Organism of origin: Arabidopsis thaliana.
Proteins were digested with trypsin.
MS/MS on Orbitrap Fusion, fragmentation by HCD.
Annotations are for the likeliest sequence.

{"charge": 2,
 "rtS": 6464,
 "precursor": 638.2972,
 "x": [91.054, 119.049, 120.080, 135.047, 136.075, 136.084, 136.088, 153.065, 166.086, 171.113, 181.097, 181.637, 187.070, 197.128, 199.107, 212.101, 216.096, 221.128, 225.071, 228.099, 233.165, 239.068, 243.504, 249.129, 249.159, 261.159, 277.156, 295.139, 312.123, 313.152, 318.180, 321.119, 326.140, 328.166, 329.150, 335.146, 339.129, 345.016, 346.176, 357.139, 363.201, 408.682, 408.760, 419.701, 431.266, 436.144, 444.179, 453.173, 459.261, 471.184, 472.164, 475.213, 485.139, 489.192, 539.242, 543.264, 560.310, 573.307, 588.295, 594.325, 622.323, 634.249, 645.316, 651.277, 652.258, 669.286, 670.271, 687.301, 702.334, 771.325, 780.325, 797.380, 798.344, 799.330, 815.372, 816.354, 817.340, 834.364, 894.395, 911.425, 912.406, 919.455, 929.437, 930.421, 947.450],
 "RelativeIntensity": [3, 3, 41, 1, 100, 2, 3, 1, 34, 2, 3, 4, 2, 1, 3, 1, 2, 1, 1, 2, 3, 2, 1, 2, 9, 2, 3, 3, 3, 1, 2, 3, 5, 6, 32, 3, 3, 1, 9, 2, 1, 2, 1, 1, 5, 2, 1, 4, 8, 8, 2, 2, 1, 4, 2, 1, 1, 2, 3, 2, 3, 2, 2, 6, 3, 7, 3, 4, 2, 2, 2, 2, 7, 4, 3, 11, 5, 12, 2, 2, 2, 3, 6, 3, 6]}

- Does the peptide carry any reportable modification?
  No, nothing to report.

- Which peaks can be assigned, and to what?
  - 120.08: imm(F)
- 136.08: imm(Y)
- 166.09: y1
- 171.11: int PT-CO
- 181.10: int PT-H2O
- 187.07: b2
- 199.11: int PT
- 212.10: int NP
- 216.10: int TN
- 233.17: int FL-CO
- 249.16: int LY-CO
- 261.16: int FL
- 277.16: int LY
- 295.14: int TNP-H2O
- 313.15: int TNP
- 328.17: int PTF-H2O
- 329.15: y2
- 346.18: int PTF
- 357.14: b4-H2O
- 459.26: int PTFL
- 471.18: b5-H2O
- 472.16: b5-NH3
- 489.19: b5
- 622.32: int PTFLY
- 669.29: b7-H2O
- 670.27: b7-NH3
- 687.30: b7
- 816.35: b8-H2O
- 817.34: b8-NH3
- 834.36: b8
- 919.46: a9
- 929.44: b9-H2O
- 930.42: b9-NH3
- 947.45: b9

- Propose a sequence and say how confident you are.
  EGSTNPTFLYF, 99%

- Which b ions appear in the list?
  b2, b5, b7, b8 and b9.

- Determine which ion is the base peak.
  m/z 136.075 is due to imm(Y), that is, the immonium ion of tyrosine.